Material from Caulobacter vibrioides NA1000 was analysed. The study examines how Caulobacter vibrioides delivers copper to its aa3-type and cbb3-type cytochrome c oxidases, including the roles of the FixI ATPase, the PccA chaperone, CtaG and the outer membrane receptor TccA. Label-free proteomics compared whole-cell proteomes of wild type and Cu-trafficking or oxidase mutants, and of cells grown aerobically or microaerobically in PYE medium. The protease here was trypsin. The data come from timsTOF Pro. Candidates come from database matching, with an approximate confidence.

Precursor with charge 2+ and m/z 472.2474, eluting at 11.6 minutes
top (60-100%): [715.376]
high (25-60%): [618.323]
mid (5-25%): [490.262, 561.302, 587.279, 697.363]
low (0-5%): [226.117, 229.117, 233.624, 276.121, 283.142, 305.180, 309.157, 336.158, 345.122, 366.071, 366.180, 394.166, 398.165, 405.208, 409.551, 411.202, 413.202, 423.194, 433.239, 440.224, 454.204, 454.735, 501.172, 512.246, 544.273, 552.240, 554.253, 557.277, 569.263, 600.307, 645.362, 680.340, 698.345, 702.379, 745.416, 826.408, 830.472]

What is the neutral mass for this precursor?
Applying (m/z − 1.00728) × 2 yields 942.480 Da.

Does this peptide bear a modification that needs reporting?
None to report.

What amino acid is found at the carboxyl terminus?
Lysine, K.

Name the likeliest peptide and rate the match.
* VEPGAGQTGK (prob. 0.99)

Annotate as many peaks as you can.
226.12: int. PGA, 229.12: b2, 283.14: int. PGAG, 305.18: y3, 411.20: int. PGAGQ, 433.24: y4, 490.26: y5, 512.25: int. PGAGQT, 544.27: y6-NH3, 561.30: y6, 600.31: y7-H2O, 618.32: y7, 697.36: y8-H2O, 698.35: y8-NH3, 715.38: y8, 826.41: y9-H2O

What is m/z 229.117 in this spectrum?
The ion at m/z 229.117 is b2, corresponding to the first 2 residues (VE), charge 1+.

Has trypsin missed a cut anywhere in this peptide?
The peptide contains none.

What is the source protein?
YceI-family periplasmic protein (CCNA_03503, A0A0H3CBR8), residues 133 to 142.

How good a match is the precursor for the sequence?
The error is +3.4 ppm relative to the theoretical m/z of 472.2458.